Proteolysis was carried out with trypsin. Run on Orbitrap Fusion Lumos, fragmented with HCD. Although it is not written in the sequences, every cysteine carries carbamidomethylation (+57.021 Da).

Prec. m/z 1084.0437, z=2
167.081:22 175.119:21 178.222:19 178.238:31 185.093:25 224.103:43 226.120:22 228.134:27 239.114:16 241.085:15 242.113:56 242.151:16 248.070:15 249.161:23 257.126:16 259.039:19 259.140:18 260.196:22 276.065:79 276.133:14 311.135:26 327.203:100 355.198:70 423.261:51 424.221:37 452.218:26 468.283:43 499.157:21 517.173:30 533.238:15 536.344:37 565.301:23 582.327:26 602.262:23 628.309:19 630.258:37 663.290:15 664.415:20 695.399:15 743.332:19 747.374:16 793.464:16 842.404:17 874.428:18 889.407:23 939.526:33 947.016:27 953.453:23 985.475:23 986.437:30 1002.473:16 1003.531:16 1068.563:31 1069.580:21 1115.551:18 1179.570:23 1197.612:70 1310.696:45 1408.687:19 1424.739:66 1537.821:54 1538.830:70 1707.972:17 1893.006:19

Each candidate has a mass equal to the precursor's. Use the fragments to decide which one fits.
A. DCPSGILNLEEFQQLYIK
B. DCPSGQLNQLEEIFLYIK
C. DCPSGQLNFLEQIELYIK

A. The number of matched b and y ions is 13 for A, 5 for B and 5 for C.

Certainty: near certain
Ion assignments:
ion	m/z
y(2) +IK	260.196
y(3) +Y	423.261
y(4) +L	536.344
y(7) +FQQ	939.526
y(8) +E	1068.563
y(9) +E	1197.612
y(10) +L	1310.696
y(11) +N	1424.739
y(12) +L	1537.821
b(2) +DC	276.065
b(5) +PSG	517.173
b(6) +I	630.258
b(7) +L	743.332
b(5)-H2O	499.157
b(9)-NH3	953.453
a(2)	248.070
a(6)	602.262
int(PSG-H2O)	224.103
int(PSG)	242.113
int(PSGI)	355.198
int(PSGIL)	468.283
int(EFQQ)	533.238
int(PSGILN)	582.327
y(12) isotope	1538.830